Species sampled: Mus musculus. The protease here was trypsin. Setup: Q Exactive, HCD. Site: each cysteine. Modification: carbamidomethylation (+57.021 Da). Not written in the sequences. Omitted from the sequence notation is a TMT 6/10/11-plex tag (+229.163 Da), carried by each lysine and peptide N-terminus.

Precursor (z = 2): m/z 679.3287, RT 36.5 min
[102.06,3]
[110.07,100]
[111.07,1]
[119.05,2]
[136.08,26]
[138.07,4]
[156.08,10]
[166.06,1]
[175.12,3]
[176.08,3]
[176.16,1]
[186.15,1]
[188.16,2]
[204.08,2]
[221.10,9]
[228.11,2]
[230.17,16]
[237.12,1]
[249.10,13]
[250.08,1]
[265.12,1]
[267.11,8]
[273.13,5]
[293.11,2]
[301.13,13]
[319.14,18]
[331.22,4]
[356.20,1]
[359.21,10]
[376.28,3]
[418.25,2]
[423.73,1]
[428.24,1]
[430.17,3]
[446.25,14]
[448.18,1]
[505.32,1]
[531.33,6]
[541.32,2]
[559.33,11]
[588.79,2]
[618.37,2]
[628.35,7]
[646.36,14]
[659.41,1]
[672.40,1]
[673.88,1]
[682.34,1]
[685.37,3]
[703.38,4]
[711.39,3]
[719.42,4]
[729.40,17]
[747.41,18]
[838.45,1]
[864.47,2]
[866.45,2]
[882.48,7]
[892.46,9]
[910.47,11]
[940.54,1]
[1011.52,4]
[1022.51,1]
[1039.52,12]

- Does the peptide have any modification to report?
  No modification to report.

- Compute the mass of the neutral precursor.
  Result 1356.643 Da; calc: (m/z − 1.00728) × 2.

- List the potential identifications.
  ESLSTYEHY (99%)

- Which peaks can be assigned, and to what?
  102.06 imm E, 110.07 imm H, 136.08 imm Y, 230.17 tag ion, 237.12 internal-TY-CO, 249.10 internal-EH-H2O, 265.12 internal-TY, 267.11 internal-EH, 293.11 internal-YE, 301.13 y2-H2O, 319.14 y2, 331.22 a1, 359.21 b1, 418.25 a2, 428.24 b2-H2O, 430.17 y3-H2O, 446.25 b2, 448.18 y3, 531.33 a3, 541.32 b3-H2O, 559.33 b3, 588.79 b8++, 618.37 a4, 628.35 b4-H2O, 646.36 b4, 719.42 a5, 729.40 b5-H2O, 747.41 b5, 882.48 a6, 892.46 b6-H2O, 910.47 b6, 1011.52 a7, 1039.52 b7

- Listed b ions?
  b1, b2, b3, b4, b5, b6, b7 and b8.

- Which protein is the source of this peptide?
  Titin (Ttn, A2ASS6), residues 34312 to 34320.

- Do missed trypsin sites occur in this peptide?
  Zero.

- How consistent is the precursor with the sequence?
  That is an error of +2.1 ppm, since the calculated m/z is 679.3273.